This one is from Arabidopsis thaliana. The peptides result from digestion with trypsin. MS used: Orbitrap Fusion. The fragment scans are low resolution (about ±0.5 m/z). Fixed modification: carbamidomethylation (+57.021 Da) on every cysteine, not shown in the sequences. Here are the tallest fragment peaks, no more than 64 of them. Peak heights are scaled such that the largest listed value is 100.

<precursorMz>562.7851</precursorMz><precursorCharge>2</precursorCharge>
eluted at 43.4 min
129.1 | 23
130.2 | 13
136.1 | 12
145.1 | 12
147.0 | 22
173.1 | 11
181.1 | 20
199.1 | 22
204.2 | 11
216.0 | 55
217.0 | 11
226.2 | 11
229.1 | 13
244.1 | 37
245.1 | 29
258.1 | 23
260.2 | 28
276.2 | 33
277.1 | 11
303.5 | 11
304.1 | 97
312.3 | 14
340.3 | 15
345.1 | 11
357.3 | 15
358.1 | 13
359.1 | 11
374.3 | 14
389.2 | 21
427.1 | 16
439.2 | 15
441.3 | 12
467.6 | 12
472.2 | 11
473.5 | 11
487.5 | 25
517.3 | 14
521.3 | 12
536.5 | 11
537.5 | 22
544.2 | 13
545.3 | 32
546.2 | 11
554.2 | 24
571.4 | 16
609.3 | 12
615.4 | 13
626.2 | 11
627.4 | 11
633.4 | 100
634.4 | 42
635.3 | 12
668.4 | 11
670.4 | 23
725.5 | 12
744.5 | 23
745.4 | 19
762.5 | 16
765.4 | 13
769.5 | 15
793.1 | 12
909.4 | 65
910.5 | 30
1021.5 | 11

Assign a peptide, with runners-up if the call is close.
SQFEPFIEK
Confidence: high

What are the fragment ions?
147.0	y1
276.2	y2
389.2	y3
633.4	y5
762.5	y6
909.4	y7
216.0	b2
129.1	y1-H2O
258.1	y2-H2O
199.1	b2-NH3
345.1	b3-H2O
634.4	y5 M+1
910.5	y7 M+1

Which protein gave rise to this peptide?
mitogen-activated protein kinase kinase kinase (AT9943_LOCUS8293, A0A7G2ECS2), residues 609 to 617 (shared; other genes: 4).